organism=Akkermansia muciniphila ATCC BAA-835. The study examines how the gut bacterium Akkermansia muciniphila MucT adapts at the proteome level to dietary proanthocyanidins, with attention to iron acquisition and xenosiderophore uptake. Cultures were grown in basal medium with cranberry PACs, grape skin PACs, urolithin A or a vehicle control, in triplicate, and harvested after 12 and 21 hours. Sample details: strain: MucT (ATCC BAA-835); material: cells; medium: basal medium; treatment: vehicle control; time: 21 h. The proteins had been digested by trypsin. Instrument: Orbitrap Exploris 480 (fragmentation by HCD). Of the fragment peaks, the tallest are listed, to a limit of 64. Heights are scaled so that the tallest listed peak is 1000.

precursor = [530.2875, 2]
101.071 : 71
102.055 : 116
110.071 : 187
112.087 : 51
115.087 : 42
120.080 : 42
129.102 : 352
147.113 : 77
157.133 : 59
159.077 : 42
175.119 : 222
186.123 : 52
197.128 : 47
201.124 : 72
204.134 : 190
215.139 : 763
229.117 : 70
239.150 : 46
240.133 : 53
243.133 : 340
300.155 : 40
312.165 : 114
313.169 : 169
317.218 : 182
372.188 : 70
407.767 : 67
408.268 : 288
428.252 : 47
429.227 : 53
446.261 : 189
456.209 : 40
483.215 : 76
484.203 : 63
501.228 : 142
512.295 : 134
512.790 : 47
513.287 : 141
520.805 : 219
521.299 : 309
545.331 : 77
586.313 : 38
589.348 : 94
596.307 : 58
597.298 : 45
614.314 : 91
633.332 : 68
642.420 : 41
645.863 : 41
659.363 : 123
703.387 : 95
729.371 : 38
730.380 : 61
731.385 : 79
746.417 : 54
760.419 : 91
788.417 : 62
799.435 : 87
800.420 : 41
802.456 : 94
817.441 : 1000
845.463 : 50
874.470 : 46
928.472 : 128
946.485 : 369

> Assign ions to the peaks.
  147.113 y1
  204.134 y2
  317.218 y3
  446.261 y4
  545.331 y5
  760.419 y7
  817.441 y8
  946.485 y9
  243.133 b2
  300.155 b3
  614.314 b6
  129.102 y1-H2O
  186.123 y2-H2O
  428.252 y4-H2O
  799.435 y8-H2O
  800.420 y8-NH3
  928.472 y9-H2O
  596.307 b6-H2O
  215.139 a2
  159.077 internal GT
  201.124 internal VE-CO
  229.117 internal VE
  372.188 internal GTNV
  102.055 immonium E

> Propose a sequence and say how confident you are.
- LEGTNVEIGK - 99%